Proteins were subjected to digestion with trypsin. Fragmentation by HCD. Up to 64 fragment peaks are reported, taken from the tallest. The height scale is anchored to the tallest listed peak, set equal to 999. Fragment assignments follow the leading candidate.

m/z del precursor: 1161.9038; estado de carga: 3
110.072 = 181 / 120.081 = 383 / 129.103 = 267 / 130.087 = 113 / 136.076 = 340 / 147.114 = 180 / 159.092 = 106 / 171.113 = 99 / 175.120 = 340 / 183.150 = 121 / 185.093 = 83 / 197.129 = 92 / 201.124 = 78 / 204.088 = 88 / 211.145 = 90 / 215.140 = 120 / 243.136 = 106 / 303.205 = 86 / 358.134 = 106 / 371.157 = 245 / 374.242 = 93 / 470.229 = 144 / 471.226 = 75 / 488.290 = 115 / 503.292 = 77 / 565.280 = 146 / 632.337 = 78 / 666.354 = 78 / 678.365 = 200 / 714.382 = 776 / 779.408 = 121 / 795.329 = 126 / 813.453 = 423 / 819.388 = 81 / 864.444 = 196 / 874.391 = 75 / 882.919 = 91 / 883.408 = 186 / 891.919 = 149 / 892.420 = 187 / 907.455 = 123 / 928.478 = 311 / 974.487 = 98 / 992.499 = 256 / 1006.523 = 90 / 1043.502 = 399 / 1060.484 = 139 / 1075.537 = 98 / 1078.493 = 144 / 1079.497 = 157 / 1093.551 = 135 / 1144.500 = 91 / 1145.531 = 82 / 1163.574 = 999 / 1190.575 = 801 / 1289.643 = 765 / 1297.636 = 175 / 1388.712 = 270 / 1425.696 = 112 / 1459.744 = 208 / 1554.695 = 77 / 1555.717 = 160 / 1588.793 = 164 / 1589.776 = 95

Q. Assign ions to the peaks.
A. 175.120 is y1 +R, 488.290 is y4 +ALE, 714.382 is y6 +PE, 813.453 is y7 +V, 928.478 is y8 +D, 1043.502 is y9 +D, 1190.575 is y10 +F, 1289.643 is y11 +V, 1388.712 is y12 +V, 1459.744 is y13 +A, 1588.793 is y14 +E, 243.136 is b2 +EL, 565.280 is b5 +QGH, 678.365 is b6 +I, 864.444 is b7 +W, 992.499 is b8 +Q, 1093.551 is b9 +T, 1297.636 is b11 +GF, 1425.696 is b12 +Q, 891.919 is b15^2 +NNE, 907.455 is y16-NH3^2, 974.487 is b8-H2O, 1075.537 is b9-H2O, 882.919 is b15-H2O^2, 883.408 is b15-NH3^2, 215.140 is a2, 171.113 is internal AV, 197.129 is internal VP, 471.226 is internal NNEL, 110.072 is immonium H, 120.081 is immonium F, 159.092 is immonium W, 892.420 is b15^2 isotope

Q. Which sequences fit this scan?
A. {"ELQGHIWQTGFQNNELEAVVFDDVPEALER": 0.99}

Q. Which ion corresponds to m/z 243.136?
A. You are looking at b2 at m/z 243.136, which corresponds to the first 2 residues (EL), charge 1+.